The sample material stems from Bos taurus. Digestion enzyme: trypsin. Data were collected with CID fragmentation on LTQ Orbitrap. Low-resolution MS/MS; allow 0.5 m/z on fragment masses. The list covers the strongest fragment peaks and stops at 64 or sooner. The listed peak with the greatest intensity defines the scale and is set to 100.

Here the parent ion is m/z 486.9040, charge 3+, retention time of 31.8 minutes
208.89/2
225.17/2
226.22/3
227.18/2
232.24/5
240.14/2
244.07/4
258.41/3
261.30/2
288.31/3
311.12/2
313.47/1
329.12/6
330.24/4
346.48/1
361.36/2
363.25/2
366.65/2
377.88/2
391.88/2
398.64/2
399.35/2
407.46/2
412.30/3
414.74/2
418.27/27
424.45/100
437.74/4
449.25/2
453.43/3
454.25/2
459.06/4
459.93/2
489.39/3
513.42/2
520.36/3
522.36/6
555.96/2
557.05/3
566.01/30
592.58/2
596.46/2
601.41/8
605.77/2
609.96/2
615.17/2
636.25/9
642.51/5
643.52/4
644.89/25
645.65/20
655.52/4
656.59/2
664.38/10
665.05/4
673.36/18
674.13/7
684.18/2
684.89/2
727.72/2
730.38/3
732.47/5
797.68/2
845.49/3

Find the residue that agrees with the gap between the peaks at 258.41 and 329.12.
The difference is 70.71, which corresponds to alanine (A), residue mass 71.04.

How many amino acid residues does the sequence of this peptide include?
A total of 15 residues.

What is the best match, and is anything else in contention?
LGSASSSHSGVQEGR (0.99)

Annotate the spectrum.
232.24	y(2)
258.41	b(3)
329.12	b(4)
424.45	y(13)-H2O+++
489.39	y(4)
522.36	y(10)++
566.01	y(11)++
601.41	y(12)++
636.25	y(13)-H2O++ or y(13)-NH3++
644.89	y(13)++
664.38	y(14)-H2O++
673.36	y(14)++
732.47	y(7)

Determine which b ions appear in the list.
b3 and b4.

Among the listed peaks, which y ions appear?
y2, y4, y7, y10, y11, y12, y13 and y14.

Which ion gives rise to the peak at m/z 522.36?
m/z 522.36: y(10)++, the last 10 residues (SSHSGVQEGR), charge 2+.